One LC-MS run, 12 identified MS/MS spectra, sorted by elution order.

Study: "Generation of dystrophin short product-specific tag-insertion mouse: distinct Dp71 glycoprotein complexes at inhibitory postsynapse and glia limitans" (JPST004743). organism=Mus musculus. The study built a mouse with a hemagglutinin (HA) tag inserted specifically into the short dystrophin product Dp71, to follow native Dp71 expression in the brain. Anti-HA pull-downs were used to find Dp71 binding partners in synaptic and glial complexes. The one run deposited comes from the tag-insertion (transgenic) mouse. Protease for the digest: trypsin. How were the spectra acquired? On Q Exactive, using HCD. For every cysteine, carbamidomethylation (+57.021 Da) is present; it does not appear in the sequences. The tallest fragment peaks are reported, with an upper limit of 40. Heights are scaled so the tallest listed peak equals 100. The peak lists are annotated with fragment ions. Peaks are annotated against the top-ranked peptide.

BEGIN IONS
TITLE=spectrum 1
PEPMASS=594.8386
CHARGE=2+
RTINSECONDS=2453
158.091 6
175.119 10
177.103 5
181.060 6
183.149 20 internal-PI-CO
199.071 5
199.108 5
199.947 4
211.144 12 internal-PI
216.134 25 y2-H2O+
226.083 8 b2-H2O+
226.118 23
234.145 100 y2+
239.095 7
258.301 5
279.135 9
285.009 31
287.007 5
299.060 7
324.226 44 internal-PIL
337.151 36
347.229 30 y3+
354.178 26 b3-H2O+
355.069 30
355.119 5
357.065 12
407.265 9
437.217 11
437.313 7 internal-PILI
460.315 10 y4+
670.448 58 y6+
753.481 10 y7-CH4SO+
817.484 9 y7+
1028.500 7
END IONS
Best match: ENKM(ox)PILISK
Conf.: 99%

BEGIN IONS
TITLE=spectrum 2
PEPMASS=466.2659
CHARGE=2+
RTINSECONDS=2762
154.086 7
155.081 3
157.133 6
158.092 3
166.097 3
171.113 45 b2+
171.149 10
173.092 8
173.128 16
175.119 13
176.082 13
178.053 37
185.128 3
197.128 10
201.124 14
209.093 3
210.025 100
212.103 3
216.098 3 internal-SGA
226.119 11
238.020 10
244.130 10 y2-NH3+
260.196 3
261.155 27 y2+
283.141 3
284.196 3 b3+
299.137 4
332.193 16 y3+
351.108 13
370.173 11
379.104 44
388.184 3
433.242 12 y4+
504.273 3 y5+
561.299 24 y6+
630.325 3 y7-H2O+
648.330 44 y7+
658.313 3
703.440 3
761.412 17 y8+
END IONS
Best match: GILSGATANK
Conf.: 99%

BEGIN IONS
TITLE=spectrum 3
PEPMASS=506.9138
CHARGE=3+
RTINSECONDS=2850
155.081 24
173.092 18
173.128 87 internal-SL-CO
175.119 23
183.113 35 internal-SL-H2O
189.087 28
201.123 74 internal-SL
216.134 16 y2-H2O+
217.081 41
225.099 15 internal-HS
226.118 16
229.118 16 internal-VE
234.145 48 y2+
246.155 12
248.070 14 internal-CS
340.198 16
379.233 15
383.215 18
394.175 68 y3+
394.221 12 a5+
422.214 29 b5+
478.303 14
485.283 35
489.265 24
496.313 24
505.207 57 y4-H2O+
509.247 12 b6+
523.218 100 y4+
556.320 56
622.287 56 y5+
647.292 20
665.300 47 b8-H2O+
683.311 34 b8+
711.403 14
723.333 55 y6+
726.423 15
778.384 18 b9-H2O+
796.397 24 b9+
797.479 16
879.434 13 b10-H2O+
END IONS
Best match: GGGLHSSSLTVECSK
Conf.: 99%

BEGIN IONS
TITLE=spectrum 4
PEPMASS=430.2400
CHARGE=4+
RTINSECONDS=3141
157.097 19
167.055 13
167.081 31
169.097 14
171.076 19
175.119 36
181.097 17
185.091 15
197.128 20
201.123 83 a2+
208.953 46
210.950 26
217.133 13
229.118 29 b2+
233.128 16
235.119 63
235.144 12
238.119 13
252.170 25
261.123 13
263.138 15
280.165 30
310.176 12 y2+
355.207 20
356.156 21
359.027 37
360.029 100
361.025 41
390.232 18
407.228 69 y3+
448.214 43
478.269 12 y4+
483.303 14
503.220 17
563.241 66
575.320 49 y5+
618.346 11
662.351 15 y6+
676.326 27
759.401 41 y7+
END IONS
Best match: VEPHTGPLKPSPAPYK
Conf.: 90%

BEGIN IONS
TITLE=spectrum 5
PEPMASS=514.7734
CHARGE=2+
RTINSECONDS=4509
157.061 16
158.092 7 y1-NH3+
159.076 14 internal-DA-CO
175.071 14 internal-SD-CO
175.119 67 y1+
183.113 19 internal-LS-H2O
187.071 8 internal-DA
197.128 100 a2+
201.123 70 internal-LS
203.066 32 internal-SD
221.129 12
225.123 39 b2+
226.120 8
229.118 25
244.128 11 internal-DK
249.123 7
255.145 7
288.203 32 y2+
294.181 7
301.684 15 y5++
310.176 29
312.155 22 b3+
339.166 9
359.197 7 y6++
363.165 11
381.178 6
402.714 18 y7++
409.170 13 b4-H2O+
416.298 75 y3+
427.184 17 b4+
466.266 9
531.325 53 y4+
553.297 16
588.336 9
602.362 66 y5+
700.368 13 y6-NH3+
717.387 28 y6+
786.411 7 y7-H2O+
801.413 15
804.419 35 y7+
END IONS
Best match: (pyro)-QLSDADKLR
Conf.: 99%

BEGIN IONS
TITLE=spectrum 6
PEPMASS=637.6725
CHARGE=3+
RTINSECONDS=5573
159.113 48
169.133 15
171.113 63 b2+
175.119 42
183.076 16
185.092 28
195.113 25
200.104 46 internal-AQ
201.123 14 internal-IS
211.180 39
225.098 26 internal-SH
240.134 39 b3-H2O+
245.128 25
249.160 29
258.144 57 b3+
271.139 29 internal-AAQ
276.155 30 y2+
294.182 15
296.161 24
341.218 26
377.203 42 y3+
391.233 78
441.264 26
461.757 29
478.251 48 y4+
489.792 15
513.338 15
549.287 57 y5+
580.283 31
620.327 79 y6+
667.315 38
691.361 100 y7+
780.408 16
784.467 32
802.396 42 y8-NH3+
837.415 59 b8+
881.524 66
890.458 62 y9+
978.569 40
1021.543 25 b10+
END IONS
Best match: GISLSHQNLAAQAAATTEK
Conf.: 99%

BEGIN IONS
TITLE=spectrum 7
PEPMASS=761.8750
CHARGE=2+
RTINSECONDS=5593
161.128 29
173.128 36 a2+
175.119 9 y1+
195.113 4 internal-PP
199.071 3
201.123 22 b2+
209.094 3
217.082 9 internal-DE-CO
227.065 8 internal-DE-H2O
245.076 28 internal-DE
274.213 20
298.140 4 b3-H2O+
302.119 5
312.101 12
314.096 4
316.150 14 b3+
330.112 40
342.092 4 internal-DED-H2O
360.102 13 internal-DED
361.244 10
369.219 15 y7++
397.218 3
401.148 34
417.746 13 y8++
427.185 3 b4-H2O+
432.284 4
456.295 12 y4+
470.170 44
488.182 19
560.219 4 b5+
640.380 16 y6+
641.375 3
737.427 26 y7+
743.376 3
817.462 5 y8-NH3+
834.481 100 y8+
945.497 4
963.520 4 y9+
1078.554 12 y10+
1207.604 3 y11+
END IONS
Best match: SLDEDEPPPSPLAR
Conf.: 99%

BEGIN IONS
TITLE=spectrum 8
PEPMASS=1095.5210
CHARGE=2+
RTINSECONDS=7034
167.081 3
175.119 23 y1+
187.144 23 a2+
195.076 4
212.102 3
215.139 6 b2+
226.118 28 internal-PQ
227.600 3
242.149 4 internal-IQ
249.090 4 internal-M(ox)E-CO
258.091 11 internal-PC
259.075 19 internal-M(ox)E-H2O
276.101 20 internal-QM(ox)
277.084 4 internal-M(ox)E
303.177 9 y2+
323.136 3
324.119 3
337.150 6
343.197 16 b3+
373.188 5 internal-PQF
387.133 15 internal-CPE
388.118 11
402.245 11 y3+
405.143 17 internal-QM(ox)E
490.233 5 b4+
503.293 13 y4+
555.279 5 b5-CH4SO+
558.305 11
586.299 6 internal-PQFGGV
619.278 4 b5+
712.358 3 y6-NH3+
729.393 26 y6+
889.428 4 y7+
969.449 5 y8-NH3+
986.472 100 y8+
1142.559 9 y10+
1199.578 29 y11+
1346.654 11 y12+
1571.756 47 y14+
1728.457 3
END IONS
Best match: TIQM(ox)EPQFGGVPCPETVQR
Conf.: 99%

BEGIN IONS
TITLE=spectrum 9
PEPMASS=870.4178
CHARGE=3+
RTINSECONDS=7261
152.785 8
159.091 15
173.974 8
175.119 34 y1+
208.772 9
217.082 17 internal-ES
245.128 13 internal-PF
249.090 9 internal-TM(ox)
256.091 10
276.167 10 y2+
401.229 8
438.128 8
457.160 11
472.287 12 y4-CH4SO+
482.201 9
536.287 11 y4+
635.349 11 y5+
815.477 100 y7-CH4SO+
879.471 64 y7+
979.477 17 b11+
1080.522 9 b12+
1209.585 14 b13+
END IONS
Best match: KGPPLGGGEGETESADTM(ox)PFVM(ox)LTR
Conf.: 90%

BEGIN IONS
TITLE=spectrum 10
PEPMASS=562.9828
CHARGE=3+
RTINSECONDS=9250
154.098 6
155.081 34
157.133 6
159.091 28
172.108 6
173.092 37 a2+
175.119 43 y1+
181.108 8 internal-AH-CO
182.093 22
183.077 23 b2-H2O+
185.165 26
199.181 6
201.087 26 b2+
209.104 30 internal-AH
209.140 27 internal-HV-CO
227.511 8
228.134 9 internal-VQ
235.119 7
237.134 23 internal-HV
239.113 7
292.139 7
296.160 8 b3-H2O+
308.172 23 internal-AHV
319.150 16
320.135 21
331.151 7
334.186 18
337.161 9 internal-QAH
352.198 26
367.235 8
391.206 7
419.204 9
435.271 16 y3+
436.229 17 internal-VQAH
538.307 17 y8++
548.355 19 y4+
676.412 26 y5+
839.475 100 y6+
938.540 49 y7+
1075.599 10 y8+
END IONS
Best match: EALVQAHVYQLFLR
Conf.: 99%

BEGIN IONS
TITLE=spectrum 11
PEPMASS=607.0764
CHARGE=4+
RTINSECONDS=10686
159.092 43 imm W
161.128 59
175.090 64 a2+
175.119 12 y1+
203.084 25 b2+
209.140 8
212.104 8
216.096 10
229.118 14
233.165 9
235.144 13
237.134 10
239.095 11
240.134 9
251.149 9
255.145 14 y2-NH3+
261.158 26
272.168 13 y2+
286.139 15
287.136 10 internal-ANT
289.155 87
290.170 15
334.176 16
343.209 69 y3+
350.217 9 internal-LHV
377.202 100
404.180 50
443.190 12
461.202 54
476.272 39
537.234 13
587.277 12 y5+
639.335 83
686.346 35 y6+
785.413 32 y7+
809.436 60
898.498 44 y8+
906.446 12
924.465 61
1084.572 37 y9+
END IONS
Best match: MANTLLHVPNLHWLVVEDAPR
Conf.: 90%

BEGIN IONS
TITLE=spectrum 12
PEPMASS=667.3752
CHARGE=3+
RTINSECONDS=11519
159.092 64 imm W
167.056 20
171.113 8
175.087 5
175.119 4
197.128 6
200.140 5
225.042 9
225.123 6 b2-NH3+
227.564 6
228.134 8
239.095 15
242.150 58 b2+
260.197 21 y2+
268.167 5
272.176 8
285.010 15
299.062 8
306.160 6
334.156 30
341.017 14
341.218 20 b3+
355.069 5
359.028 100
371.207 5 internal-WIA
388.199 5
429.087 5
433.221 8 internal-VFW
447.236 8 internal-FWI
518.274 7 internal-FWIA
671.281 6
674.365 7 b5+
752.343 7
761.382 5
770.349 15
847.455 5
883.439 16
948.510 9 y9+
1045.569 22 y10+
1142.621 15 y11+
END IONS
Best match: IQVFWIAPPTGTGCVILK
Conf.: 90%